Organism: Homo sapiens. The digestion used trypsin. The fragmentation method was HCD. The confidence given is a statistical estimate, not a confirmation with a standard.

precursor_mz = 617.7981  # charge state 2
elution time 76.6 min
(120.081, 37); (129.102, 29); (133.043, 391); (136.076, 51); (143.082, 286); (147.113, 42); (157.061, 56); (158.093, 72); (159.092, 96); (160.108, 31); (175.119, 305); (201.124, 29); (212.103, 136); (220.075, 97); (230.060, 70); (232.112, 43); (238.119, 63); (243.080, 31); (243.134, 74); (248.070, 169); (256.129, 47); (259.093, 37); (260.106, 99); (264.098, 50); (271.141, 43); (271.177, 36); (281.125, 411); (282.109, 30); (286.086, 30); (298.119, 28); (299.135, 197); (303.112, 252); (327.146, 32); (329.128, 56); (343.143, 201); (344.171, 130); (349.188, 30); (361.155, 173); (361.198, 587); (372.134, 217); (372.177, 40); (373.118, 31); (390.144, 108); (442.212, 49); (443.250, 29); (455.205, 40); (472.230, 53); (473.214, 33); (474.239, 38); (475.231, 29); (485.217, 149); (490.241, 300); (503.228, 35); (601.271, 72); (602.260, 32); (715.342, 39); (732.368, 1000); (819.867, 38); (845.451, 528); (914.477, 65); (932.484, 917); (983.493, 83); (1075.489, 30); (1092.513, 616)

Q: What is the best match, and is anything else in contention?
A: (+43.01)-VC(+57.02)SLLEEWR
Posterior probability: 0.99

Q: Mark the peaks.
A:
| m/z | ion |
|---|---|
| 133.043 | imm(C(cam)) |
| 143.082 | b1 |
| 158.093 | y1-NH3 |
| 159.092 | imm(W) |
| 175.119 | y1 |
| 201.124 | int. SL |
| 220.075 | int. C(+57.02)S-CO |
| 230.060 | int. C(+57.02)S-H2O |
| 243.134 | int. LE |
| 248.070 | int. C(+57.02)S |
| 259.093 | int. EE |
| 303.112 | b2 |
| 343.143 | int. C(+57.02)SL-H2O |
| 344.171 | y2-NH3 |
| 361.155 | int. C(+57.02)SL |
| 361.198 | y2 |
| 372.134 | b3-H2O |
| 372.177 | int. LEE |
| 390.144 | b3 |
| 443.250 | int. SLLE |
| 472.230 | y3-H2O |
| 473.214 | y3-NH3 |
| 474.239 | int. C(+57.02)SLL |
| 475.231 | a4 |
| 485.217 | b4-H2O |
| 490.241 | y3 |
| 503.228 | b4 |
| 601.271 | y4-H2O |
| 602.260 | y4-NH3 |
| 715.342 | y5-NH3 |
| 732.368 | y5 |
| 845.451 | y6 |
| 914.477 | y7-H2O |
| 932.484 | y7 |
| 1075.489 | y8-NH3 |
| 1092.513 | y8 |

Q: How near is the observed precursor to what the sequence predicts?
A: The calculated m/z equals 617.7979; accordingly, the error equals +0.4 ppm.

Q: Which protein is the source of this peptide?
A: Nesprin-1 (SYNE1, Q8NF91), residues 8534 to 8542.